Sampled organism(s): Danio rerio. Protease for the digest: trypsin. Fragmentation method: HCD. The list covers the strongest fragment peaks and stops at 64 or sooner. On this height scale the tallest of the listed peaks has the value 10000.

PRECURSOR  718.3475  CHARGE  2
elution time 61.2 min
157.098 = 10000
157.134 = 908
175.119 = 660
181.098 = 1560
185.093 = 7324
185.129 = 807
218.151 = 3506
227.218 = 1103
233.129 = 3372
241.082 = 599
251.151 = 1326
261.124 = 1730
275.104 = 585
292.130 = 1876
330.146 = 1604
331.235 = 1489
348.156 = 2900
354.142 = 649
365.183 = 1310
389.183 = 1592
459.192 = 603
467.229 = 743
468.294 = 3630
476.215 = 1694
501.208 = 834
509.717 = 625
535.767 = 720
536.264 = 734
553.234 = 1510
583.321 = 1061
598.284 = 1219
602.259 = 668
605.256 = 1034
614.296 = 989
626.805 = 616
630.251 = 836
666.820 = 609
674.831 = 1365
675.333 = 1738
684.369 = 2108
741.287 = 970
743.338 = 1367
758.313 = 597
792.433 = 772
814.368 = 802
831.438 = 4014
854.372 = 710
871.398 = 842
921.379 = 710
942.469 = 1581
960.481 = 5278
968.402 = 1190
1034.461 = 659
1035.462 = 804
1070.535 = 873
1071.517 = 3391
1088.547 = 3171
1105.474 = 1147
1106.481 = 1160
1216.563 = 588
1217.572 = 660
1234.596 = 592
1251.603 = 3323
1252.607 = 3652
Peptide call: SPYQEFTDHLAK (confidence 0.99)
PTMs: none; Theoretical neutral mass: 1434.6779 Da; Error: +1.7 ppm; Share of listed intensity explained: 78%; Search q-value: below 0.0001; Taxon: Danio rerio; Measured neutral mass: 1434.680 Da; Order taken from the database: A11-K12
Matched peaks: [(157.098, "a2"), (157.134, "LA-CO internal"), (185.093, "b2"), (185.129, "LA internal"), (218.151, "y2"), (233.129, "PY-CO internal"), (251.151, "HL internal"), (261.124, "PY internal"), (292.130, "YQ internal"), (330.146, "b3-H2O"), (331.235, "y3"), (348.156, "b3"), (354.142, "TDH internal"), (389.183, "PYQ internal"), (459.192, "b4-NH3"), (467.229, "TDHL internal"), (468.294, "y4"), (476.215, "b4"), (501.208, "FTDH internal"), (535.767, "y9-H2O^2+"), (536.264, "y9-NH3^2+"), (553.234, "b9^2+"), (583.321, "y5"), (605.256, "b5"), (674.831, "y11^2+"), (675.333, "y11^2+ iso1"), (684.369, "y6"), (831.438, "y7"), (942.469, "y8-H2O"), (960.481, "y8"), (968.402, "b8"), (1070.535, "y9-H2O"), (1071.517, "y9-NH3"), (1088.547, "y9"), (1251.603, "y10"), (1252.607, "y10 iso1")]